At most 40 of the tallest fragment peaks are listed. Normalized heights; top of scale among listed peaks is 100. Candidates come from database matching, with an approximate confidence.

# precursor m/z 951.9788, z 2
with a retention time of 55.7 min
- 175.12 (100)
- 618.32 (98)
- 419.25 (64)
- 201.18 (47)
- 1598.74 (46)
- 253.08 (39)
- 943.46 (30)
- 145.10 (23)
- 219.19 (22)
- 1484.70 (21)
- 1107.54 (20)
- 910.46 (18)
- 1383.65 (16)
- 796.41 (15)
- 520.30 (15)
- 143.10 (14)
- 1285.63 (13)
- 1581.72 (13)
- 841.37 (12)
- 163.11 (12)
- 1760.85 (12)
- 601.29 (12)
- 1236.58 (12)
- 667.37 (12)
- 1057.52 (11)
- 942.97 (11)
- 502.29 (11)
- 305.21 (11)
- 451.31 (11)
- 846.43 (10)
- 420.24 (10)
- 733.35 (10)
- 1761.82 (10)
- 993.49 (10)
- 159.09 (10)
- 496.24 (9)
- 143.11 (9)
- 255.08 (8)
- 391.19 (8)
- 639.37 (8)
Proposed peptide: (+304.21)-NTFENFLDNLTDR
Match confidence: near certain
Alternative assignments: none found
PTMs: an iTRAQ 8-plex tag on the N-terminus
Molecular formula: C76[13C]7H127N22[15N]O28
Calculated mass: 1901.9426 Da
Mass error: +0.2 ppm
Explained intensity: 63%
Protein: protein-glutamine gamma-glutamyltransferase (B6CGM1)
Position in protein: 5-17
Organism: Penaeus vannamei
Measured neutral mass: 1901.943 Da
Peptide ends: one end was not made by the enzyme
Fragment ions: y1 at 175.12, cleaved tag at 305.21, y3 at 391.19, b1 at 419.25, b2-H2O at 502.29, b2 at 520.30, y5-NH3 at 601.29, y5 at 618.32, a3 at 639.37, b3 at 667.37, y6 at 733.35, b4 at 796.41, y7 at 846.43, b5 at 910.46, p-H2O++ at 942.97, p-NH3++ at 943.46, y8 at 993.49, b6 at 1057.52, y9 at 1107.54, y10 at 1236.58, b8 at 1285.63, y11 at 1383.65, y12 at 1484.70

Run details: Organism of origin: Penaeus vannamei. Experimental condition: material: hepatopancreas; treatment: white spot syndrome virus infection; time: 12 h post infection. The digest was prepared with trypsin. The mass spectrometer was Q Exactive HF.